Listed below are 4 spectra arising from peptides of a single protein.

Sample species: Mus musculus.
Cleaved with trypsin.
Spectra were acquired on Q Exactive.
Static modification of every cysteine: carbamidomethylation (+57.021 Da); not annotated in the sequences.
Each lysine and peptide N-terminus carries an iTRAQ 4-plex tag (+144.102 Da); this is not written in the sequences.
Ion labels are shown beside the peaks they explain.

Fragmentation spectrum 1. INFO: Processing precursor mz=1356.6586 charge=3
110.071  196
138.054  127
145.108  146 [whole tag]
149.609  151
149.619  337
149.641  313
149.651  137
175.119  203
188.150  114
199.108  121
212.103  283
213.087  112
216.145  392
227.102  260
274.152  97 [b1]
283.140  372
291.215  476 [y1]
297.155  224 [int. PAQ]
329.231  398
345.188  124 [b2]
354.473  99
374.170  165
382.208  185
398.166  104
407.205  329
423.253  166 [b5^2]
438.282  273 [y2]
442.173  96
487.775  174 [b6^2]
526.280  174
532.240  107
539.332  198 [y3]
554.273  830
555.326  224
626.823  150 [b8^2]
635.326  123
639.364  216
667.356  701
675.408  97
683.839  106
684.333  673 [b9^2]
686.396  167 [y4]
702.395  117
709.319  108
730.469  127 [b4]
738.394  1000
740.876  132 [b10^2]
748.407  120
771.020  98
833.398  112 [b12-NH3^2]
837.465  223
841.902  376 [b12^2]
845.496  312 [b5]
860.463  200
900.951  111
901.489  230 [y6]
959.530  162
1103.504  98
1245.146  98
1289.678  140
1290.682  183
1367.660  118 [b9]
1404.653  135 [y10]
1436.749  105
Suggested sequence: EALKDEYDDLSDLTPAQQETLSDWDSQFTFK (firm, 99%)

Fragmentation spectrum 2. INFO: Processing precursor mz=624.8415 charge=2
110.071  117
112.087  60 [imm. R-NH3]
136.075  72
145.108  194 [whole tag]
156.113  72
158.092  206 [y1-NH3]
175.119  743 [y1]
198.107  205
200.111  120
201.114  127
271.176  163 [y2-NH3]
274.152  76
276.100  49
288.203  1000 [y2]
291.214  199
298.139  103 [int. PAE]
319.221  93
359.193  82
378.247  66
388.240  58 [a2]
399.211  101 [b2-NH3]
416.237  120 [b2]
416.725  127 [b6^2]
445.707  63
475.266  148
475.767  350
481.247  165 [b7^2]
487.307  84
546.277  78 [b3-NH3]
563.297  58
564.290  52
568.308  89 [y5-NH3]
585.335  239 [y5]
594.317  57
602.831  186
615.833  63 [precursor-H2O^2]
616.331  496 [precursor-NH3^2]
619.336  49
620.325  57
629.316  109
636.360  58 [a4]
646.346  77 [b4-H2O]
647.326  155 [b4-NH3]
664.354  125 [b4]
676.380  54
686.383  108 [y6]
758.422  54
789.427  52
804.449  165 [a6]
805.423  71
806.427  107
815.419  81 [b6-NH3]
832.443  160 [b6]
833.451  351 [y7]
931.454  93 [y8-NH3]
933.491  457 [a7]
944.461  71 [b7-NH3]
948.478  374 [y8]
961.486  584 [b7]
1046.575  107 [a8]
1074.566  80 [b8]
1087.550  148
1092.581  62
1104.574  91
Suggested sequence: RDFTPAELR (firm, 99%)

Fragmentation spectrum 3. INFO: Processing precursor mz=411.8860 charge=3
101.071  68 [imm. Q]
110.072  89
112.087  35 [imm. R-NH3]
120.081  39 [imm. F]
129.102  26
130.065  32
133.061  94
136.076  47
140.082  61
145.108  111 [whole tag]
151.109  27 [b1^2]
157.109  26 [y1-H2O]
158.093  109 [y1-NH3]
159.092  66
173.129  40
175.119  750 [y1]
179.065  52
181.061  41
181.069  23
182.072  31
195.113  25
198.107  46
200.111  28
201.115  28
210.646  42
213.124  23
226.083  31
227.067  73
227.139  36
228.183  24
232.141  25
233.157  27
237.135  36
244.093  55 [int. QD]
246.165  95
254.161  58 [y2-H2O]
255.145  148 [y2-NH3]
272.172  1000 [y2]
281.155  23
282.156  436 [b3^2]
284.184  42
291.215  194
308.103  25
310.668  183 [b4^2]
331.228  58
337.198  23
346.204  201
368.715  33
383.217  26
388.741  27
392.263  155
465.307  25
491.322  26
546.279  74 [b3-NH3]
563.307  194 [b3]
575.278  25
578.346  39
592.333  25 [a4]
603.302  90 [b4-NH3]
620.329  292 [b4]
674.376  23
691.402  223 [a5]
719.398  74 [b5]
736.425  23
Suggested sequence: RFDGVQDPR (firm, 99%)

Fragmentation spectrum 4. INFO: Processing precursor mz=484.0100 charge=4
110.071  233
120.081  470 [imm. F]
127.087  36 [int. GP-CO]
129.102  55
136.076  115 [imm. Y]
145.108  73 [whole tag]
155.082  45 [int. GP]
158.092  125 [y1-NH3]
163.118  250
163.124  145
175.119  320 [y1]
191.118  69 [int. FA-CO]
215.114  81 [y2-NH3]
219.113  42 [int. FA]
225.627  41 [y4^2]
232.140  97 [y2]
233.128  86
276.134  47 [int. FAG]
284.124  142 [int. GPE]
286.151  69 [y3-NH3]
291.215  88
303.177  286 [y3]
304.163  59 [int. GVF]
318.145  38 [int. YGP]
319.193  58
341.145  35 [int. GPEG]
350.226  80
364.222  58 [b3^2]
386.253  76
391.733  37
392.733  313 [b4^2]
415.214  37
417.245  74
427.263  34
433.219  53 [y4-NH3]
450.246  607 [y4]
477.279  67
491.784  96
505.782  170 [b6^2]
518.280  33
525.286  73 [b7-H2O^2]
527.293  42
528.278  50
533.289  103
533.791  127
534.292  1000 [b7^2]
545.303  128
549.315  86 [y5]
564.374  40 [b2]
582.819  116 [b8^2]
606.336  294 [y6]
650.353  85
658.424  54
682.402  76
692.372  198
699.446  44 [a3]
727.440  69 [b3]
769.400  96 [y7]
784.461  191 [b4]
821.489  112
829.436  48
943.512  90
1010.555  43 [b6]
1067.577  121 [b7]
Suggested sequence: KFYGPEGPYGVFAGR (firm, 99%)

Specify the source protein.
Membrane-associated progesterone receptor component 1 (Pgrmc1, O55022).

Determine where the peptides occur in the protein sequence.
RDFTPAELR (71-79), RFDGVQDPR (80-88), KFYGPEGPYGVFAGR (105-119), EALKDEYDDLSDLTPAQQETLSDWDSQFTFK (133-163).

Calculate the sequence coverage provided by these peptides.
64 of 195 amino acid residues (33%).